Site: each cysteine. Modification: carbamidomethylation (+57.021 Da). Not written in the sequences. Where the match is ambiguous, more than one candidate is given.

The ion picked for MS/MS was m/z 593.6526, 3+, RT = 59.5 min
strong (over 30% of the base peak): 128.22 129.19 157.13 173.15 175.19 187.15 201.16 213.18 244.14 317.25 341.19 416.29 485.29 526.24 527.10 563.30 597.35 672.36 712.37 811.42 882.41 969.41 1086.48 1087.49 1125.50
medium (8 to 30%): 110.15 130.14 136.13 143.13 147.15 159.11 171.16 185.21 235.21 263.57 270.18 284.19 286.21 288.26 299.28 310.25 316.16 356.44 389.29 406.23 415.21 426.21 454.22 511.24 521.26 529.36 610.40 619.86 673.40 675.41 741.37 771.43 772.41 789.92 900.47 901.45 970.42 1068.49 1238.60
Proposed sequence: VTPDQLGVSAVDAHTLR (0.99)
Modified residues: none; Formula: C76H127N23O26; Monoisotopic mass: 1777.9323 Da; Mass error: +2.1 ppm; Explained intensity: 47%; Bonds covered: 14 of 16; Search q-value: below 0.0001; Order not shown by the fragments: V1-T2, D4-Q5
Matched peaks: imm. H (110.15), y1-18 (157.13), a2 (173.15), y1 (175.19), b2 (201.16), y4^2 (263.57), a3 or y2-18 (270.18), y2 (288.26), y5^2 (299.28), y3 (389.29), y4 (526.24), y15^3 (527.10), y11^2 (563.30), y5 (597.35), y12^2 (619.86), y6 (712.37), y14^2 (741.37), y15^2 (789.92), y7 (811.42), y8 (882.41), y9 (969.41), y9 13C (970.42), y10 (1068.49), y11 (1125.50), y12 (1238.60)

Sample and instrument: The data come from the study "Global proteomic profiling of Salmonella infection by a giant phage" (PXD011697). Species sampled: Salmonella phage SPN3US. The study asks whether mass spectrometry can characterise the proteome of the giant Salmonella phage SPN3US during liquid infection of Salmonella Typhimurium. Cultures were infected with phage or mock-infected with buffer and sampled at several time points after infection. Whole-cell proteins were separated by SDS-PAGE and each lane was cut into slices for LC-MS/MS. The sample: material: cells; medium: M9CA medium with glucose. Proteolytic enzyme: trypsin. The instrument used was Orbitrap Fusion Lumos. Expect fragment mass errors of up to 0.5 m/z.